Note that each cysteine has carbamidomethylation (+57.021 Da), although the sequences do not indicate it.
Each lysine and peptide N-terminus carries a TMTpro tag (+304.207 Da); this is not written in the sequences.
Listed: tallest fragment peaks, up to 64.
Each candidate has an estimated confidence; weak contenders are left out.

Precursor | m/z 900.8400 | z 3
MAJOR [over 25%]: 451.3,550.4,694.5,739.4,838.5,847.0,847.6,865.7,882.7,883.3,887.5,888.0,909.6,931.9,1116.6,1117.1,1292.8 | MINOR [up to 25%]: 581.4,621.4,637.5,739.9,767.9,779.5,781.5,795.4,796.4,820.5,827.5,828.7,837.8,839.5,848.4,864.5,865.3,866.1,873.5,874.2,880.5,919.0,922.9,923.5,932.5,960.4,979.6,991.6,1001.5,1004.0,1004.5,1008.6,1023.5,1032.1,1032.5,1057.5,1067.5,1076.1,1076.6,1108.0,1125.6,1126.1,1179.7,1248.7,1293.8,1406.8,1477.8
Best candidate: ELFGEVSLLNAGGTVAGSGSVK, confident
Mods: only the fixed ones | Molecular formula: C107[13C]14H200N26[15N]4O38 | Mass error: -0.3 ppm | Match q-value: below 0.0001 | Species: Streptomyces formicae
Fragment assignments: y1 451.3, y2 550.4, y3 637.5, y5 781.5, y6 838.5, y7 909.6, y8 1008.6, b5 880.5, b6 979.6, b8 1179.7, b9 1292.8, b10 1406.8, b11 1477.8, b11++ 739.4, b12++ 767.9, b13++ 796.4, b14++ 847.0, b16++ 931.9, b17++ 960.4, b19++ 1032.5, b20++ 1076.1, y6-H2O 820.5, y8-NH3 991.6, b15-H2O++ 887.5, b16-H2O++ 922.9, b21-H2O++ 1116.6, y4 or b3 694.5, y19++ or b18++ 1004.0, y6 isotope 839.5, b9 isotope 1293.8

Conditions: The sample was sourced from Streptomyces formicae. Sample conditions: material: whole-cell biomass; medium: SFM agar; time: 5 days growth. Enzyme used for proteolysis: trypsin. The spectra come from Orbitrap Eclipse, and fragmentation was by CID. The fragment scans are low resolution (about ±0.5 m/z).